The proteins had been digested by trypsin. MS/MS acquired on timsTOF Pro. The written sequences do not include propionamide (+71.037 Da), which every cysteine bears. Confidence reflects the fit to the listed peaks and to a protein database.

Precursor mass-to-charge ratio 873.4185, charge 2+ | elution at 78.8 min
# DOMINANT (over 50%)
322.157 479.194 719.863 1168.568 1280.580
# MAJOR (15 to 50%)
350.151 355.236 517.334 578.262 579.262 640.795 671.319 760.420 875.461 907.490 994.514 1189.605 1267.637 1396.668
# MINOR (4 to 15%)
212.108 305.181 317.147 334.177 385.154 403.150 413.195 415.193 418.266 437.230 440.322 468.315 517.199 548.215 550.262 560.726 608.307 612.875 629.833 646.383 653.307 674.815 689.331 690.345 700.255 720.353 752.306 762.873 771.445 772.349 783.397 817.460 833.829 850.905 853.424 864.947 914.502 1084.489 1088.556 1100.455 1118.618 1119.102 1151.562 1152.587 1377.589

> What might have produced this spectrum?
YWEVCSFNEVLASK, 0.99

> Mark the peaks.
  305.18 y3+
  322.16 a2+
  350.15 b2+
  418.27 y4+
  479.19 b3+
  517.33 y5+
  578.26 b4+
  646.38 y6+
  752.31 b5+
  760.42 y7+
  907.49 y8+
  994.51 y9+
  1100.46 b8+
  1168.57 y10+
  1267.64 y11+
  1396.67 y12+